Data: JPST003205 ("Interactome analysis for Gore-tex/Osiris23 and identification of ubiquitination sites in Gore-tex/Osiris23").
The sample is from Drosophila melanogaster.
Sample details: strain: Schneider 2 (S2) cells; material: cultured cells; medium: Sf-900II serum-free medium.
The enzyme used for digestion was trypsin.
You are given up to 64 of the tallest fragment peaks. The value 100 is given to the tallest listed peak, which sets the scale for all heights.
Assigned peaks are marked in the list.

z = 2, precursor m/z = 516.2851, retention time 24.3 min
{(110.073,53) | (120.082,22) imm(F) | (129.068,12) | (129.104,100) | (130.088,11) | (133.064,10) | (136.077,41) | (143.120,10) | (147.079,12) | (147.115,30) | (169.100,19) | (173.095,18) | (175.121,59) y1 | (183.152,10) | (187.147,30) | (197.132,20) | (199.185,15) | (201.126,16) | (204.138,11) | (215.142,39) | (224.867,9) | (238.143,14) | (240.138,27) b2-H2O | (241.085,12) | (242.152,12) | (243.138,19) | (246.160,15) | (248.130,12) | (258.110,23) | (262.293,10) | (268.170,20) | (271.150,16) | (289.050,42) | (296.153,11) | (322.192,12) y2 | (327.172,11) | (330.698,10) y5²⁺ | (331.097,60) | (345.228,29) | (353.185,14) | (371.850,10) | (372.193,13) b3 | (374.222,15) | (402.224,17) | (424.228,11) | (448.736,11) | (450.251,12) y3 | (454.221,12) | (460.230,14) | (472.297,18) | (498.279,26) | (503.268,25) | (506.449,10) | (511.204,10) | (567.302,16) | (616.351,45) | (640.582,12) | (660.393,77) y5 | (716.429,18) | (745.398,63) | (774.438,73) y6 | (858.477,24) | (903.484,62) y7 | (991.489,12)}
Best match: KENPLQFR
Est. probability: 99%
Mods: none; Calculated monoisotopic mass: 1030.5560 Da; Precursor error: -0.3 ppm; Matched intensity: 24%; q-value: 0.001; Measured neutral mass: 1030.556 Da